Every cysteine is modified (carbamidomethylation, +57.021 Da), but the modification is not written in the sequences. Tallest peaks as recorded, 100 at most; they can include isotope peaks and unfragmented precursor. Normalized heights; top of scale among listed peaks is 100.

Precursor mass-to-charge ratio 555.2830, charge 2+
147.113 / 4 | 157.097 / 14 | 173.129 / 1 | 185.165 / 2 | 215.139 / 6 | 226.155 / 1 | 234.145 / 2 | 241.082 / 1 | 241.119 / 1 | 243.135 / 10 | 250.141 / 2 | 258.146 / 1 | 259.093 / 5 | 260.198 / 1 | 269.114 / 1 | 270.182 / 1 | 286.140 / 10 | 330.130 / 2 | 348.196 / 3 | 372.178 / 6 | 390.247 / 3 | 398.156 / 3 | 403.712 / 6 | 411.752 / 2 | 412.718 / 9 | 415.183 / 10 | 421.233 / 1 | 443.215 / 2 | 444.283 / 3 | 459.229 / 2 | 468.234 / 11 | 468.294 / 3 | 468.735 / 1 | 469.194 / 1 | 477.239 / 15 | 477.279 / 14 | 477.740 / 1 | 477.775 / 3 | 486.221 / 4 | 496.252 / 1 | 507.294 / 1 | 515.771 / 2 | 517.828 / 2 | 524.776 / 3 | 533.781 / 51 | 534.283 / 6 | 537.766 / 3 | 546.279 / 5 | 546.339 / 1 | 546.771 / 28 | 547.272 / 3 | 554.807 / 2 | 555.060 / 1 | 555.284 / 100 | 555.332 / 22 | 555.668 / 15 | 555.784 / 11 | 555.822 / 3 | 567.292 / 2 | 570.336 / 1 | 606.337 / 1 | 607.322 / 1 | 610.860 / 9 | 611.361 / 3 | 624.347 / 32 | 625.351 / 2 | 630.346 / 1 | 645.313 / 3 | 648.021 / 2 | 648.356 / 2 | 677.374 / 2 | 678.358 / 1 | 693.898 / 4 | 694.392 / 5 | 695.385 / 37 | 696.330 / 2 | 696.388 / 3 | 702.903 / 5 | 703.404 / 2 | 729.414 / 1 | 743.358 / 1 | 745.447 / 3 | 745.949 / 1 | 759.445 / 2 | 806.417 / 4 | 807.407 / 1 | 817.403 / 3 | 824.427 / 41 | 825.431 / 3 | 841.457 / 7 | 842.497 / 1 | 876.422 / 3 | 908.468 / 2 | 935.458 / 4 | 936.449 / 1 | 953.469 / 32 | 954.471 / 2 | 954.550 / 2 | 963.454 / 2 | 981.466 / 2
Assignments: y1 +K at 147.113; y2 +S at 234.145; y3 +R at 390.247; y4 +S at 477.279; y5 +F at 624.347; y6 +A at 695.385; y6(2+) at 348.196; y7 +E at 824.427; y7(2+) at 412.718; y8 +E at 953.469; y8(2+) at 477.239; b1 +(+43.01)-L at 157.097; b2 +E at 286.140; b3 +E at 415.183; b4 +A at 486.221; b7 +FSR at 876.422; b8 +S at 963.454; y5-H2O at 606.337; y5-NH3 at 607.322; y6-H2O at 677.374; y6-NH3 at 678.358; y7-H2O at 806.417; y7-NH3 at 807.407; y7-H2O(2+) at 403.712; y8-H2O at 935.458; y8-NH3 at 936.449; y8-H2O(2+) at 468.234; a2 at 258.146; precursor-H2O(2+) at 546.279; precursor-NH3(2+) at 546.771; precursor(2+) at 555.284; internal-EE-H2O at 241.082; internal-EE at 259.093; internal-EEA at 330.130; y8-H2O(2+)+i at 468.735; y8(2+)+i at 477.740; precursor-NH3(2+)+i at 547.272; precursor(2+)+i at 555.784; y5+i at 625.351; y6+i at 696.388; y7+i at 825.431; y8+i at 954.471
Proposed peptides:
- (+43.01)-LEEAFSRSK (confidence 80%)
- none of these (confidence 20%)
Neutral mass: 1108.551 Da

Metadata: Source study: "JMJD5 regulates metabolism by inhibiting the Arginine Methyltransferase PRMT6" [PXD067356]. Species listed for the study: Homo sapiens and Mus musculus. The proteins underwent trypsin digestion. Instrument used: Orbitrap Fusion Lumos. Fragmentation used: HCD.